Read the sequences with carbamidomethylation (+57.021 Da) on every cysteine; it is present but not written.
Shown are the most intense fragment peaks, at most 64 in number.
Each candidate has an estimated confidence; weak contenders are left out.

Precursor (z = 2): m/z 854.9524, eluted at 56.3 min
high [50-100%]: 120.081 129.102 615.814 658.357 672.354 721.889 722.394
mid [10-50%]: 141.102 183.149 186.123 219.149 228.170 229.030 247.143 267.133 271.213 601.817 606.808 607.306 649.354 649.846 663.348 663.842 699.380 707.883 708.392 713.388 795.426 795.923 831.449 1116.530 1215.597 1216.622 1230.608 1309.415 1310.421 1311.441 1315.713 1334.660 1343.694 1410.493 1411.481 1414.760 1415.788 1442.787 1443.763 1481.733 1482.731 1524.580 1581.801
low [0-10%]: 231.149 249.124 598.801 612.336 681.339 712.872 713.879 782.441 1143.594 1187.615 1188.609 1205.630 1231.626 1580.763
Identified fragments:
F immonium 120.081
internal VF-CO 219.149
b2 228.170
internal VF 247.143
y2-H2O 249.124
y2 267.133
b11-H2O++ 606.808
b11-NH3++ 607.306
internal PTNSIV 612.336
b11++ 615.814
y6-NH3 663.348
b12-NH3++ 663.842
b12++ 672.354
b13-H2O++ 712.872
b13-NH3++ 713.388
b13++ 721.889
b13++ 13C 722.394
b14++ 795.426
b14++ 13C 795.923
b7 831.449
b10 1143.594
y11-H2O 1187.615
y11-NH3 1188.609
y11 1205.630
b11 1230.608
a12 1315.713
y12 1334.660
b12 1343.694
b13 1442.787
y13 1481.733
y13 13C 1482.731
ID: KVFEGNRPTNSIVFT
Probability correct: 99%
Chemical formula: C77H121N21O23
Calculated mass: 1707.8944 Da
Mass error: -2.4 ppm
Intensity explained: 53%
Bond coverage: 9 of 14
From protein: Glucose-6-phosphate isomerase (GPI, P06744)
Species: Homo sapiens
Measured neutral mass: 1707.890 Da

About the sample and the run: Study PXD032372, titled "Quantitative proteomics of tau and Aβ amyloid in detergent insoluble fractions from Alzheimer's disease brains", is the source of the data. organism=Homo sapiens. Experimental condition: material: frontal cortex; clinical group: Alzheimer's disease. The proteins were cleaved with Lys-N. MS2 spectra: HCD, acquired on Orbitrap Eclipse.